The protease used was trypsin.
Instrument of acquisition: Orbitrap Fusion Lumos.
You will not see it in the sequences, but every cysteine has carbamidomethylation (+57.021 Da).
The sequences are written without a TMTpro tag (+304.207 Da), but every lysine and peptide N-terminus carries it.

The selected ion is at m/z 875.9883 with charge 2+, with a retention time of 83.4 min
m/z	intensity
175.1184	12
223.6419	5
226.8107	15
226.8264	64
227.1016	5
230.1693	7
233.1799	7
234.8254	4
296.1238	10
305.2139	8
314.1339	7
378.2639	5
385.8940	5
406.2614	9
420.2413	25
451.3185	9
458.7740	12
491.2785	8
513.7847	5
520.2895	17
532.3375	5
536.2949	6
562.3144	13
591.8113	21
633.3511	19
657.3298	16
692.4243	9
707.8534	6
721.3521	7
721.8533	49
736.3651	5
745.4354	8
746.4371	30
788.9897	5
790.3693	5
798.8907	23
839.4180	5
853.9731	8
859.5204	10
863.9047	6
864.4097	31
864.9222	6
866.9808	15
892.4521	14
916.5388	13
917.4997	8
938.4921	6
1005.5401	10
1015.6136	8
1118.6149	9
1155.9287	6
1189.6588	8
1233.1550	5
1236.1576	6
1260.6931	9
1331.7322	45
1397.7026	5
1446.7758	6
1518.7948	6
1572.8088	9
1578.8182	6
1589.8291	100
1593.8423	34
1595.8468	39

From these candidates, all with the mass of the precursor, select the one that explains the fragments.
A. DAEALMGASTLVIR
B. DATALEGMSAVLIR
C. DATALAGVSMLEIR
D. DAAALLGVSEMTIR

D: DAAALLGVSEMTIR.

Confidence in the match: near certain
Peak annotations: 175.1184 = y1; 520.2895 = y4; 736.3651 = y6; 892.4521 = y8; 1005.5401 = y9; 1118.6149 = y10; 1189.6588 = y11; 1260.6931 = y12; 1331.7322 = y13; 420.2413 = b1; 491.2785 = b2; 562.3144 = b3; 633.3511 = b4; 746.4371 = b5; 859.5204 = b6; 916.5388 = b7; 1015.6136 = b8; 866.9808 = precursor-H2O^2; 305.2139 = tag ion